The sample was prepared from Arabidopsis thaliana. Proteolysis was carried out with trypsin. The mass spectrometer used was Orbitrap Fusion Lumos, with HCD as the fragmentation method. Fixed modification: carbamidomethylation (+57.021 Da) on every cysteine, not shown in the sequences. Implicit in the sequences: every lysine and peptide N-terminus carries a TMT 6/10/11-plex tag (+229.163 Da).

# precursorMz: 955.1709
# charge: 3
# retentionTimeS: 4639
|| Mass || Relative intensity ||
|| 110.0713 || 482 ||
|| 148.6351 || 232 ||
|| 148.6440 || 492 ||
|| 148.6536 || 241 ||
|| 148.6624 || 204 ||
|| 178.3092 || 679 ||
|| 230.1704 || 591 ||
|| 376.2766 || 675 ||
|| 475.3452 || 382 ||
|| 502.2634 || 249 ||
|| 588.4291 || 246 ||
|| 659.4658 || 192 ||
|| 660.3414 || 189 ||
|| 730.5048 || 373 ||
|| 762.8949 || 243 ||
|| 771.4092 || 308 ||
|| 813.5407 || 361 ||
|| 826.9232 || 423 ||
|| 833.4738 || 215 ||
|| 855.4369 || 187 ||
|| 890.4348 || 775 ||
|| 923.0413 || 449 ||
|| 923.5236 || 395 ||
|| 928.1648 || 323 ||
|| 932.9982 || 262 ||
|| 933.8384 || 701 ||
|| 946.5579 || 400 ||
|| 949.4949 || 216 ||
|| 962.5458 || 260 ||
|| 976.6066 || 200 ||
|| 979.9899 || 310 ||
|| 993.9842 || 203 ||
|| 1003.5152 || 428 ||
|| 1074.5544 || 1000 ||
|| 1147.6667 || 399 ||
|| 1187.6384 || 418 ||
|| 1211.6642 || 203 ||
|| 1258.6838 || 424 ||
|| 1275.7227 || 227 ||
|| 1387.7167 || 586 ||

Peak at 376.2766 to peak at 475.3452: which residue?
The spacing comes out at 99.0686. That corresponds to valine (V), residue mass 99.0684.

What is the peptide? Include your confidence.
EATETELALAEHQGNYM[Oxidation]AAIVK, confident

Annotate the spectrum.
376.2766 [y1 +K]; 475.3452 [y2 +V]; 588.4291 [y3 +I]; 659.4658 [y4 +A]; 730.5048 [y5 +A]; 1211.6642 [y9]; 660.3414 [b4]; 890.4348 [b6 +TE]; 1003.5152 [b7 +L]; 1074.5544 [b8 +A]; 1187.6384 [b9 +L]; 1258.6838 [b10 +A]; 1387.7167 [b11 +E]; 762.8949 [b12++ +H]; 826.9232 [b13++ +Q]; 855.4369 [b14++ +G]; 993.9842 [b16++ +NY]; 813.5407 [y6-CH4SO]; 976.6066 [y7-CH4SO]; 1147.6667 [y9-CH4SO]; 1275.7227 [y10-CH4SO]; 933.8384 [p-CH4SO+++]; 949.4949 [p-NH3+++]; 110.0713 [immonium H]; 230.1704 [whole tag]